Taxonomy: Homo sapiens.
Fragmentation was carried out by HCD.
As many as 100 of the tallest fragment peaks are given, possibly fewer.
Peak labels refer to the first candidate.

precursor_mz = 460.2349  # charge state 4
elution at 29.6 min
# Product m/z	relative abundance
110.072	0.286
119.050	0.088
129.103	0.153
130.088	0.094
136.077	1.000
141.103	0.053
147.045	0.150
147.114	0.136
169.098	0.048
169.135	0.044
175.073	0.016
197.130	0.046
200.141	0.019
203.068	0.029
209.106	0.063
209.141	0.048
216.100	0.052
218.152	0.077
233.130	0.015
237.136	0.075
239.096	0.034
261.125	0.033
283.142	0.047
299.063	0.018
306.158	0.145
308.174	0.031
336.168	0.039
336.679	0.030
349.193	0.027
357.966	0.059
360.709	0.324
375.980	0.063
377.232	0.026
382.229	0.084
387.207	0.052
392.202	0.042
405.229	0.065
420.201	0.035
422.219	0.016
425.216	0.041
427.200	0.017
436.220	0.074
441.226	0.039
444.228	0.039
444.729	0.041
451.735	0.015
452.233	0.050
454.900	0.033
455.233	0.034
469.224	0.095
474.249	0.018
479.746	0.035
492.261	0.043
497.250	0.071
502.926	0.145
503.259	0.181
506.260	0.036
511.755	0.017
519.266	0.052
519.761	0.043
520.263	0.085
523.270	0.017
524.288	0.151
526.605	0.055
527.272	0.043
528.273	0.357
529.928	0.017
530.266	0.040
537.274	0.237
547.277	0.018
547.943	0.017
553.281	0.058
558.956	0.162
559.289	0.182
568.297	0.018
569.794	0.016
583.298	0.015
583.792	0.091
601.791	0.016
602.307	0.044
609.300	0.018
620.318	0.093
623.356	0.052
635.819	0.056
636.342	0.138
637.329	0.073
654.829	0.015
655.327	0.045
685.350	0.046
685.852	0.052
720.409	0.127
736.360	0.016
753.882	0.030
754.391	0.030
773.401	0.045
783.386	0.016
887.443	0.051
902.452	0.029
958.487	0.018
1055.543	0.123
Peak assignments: H immonium 110.072, y1-H2O 129.103, y1-NH3 130.088, Y immonium 136.077, PA-CO internal 141.103, y1 147.114, PA internal 169.098, y2-H2O 200.141, AH internal 209.106, HV-CO internal 209.141, SQ internal 216.100, y2 218.152, a2 233.130, HV internal 237.136, b2 261.125, PAN internal 283.142, PAH internal 306.158, AHV internal 308.174, y3 349.193, y7^2+ 387.207, PAHV internal 405.229, PANH internal 420.201, ANHV internal 422.219, HVTS internal 425.216, a4 441.226, y8^2+ 444.228, y8^2+ 13C 444.729, b4 469.224, y9^2+ 479.746, PAHVS internal 492.261, b14^3+ 497.250, y14^3+ 502.926, y14^3+ 13C 503.259, y5-H2O 519.266, y10-NH3^2+ 519.761, y15^3+ 526.605, y10^2+ 528.273, y5 537.274, y16^3+ 558.956, y16^3+ 13C 559.289, b5 568.297, y11-H2O^2+ 583.298, y11-NH3^2+ 583.792, b11^2+ 601.791, PAHVSQ internal 620.318, y12^2+ 635.819, y6 636.342, b6 655.327, y13^2+ 685.350, y13^2+ 13C 685.852, b14-H2O^2+ 736.360, y14^2+ 753.882, y7 773.401, b7 783.386, y8 887.443, y9 958.487, y10 1055.543
Best match: YPAHVSQPANHVTSMAK
Estimated confidence: confident, 99%
Matched intensity: 70% | Bond coverage: 15 of 16 | Protein: Zinc finger protein 280A (ZNF280A, P59817) | Residues: 82-98 | Species: Homo sapiens | Measured neutral mass: 1836.910 Da | Stretches of unproven order: T13-S14